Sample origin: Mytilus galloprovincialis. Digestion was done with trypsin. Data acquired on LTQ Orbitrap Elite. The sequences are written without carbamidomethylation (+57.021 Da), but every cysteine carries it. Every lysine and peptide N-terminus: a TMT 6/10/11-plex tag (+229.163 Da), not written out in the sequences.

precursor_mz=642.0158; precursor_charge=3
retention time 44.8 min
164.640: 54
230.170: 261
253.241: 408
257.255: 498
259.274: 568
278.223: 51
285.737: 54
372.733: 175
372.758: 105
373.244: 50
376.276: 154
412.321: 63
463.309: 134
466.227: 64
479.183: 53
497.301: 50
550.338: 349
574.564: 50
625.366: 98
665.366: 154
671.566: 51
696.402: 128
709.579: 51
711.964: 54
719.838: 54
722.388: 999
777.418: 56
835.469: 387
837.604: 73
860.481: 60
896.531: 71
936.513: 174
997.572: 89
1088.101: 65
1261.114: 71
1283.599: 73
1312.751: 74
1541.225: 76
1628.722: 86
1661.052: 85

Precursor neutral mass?
It is 1923.026 Da, since (m/z − 1.00728) × 3 gives that value.

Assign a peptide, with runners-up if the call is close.
RQQAM(ox)QTLGDSSK
Confidence in the match: very high, 99%

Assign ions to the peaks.
722.388 (y5), 835.469 (y6), 550.338 (y3), 230.170 (intact tag), 936.513 (y7), 665.366 (y4), 376.276 (y1), 463.309 (y2), 696.402 (b4-NH3), 625.366 (b3-NH3), 497.301 (b2-NH3)

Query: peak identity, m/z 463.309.
m/z 463.309 is due to y2, that is, the last 2 residues (SK), charge 1+.

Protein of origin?
Uncharacterized protein (MGAL_10B036217, A0A8B6EYQ6), residues 30 to 42.

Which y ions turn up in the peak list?
y1, y2, y3, y4, y5, y6 and y7.